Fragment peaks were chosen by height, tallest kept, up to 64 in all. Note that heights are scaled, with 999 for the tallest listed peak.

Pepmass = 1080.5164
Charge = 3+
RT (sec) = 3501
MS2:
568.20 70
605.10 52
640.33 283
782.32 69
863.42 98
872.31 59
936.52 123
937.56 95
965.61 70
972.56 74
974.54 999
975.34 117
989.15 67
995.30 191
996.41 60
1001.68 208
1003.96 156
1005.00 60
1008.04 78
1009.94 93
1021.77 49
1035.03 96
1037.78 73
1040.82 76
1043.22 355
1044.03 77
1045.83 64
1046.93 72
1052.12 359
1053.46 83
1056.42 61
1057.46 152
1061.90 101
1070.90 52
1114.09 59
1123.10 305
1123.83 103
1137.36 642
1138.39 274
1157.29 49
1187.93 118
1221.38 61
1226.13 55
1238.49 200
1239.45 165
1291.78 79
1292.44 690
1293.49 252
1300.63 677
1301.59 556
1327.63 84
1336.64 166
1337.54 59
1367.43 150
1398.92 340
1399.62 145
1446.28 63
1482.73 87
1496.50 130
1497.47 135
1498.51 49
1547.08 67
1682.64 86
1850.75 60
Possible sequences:
  KESVPVPEEPEAPPASVEETPEETIYEEK: 99%
Modifications: none; Elemental formula: C142H219N31O55; Monoisotopic mass: 3238.5293 Da; Mass error: -0.6 ppm; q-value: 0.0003; Observed mass: 3238.527 Da; Order taken from the database: K1-V4, P5-V6, P7-E8, P10-E11, P14-A15, S16-V17, P21-E23, T24-I25, Y26-K29
Peak identities:
- y4, 568.20
- b6, 640.33
- y6, 782.32
- b17-18(2+), 863.42
- b17(2+), 872.31
- y17(2+), 974.54
- b9, 995.30
- b9 13C, 996.41
- b19(2+), 1001.68
- y18(2+), 1009.94
- b20(2+), 1052.12
- y20(2+), 1123.10
- y9, 1137.36
- y9 13C, 1138.39
- y21(2+), 1187.93
- y10, 1238.49
- y10 13C, 1239.45
- b12, 1292.44
- b12 13C, 1293.49
- y23(2+), 1300.63
- b25-18(2+), 1327.63
- b25(2+), 1336.64
- y11, 1367.43
- y25(2+), 1398.92
- b27(2+) or y27-18(2+), 1482.73
- y12, 1496.50
- y12 13C, 1497.47
- y14, 1682.64
- y16, 1850.75

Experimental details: The sample was digested using trypsin. Method used for fragmentation: CID. MS2 resolution: low (0.5 m/z tolerance).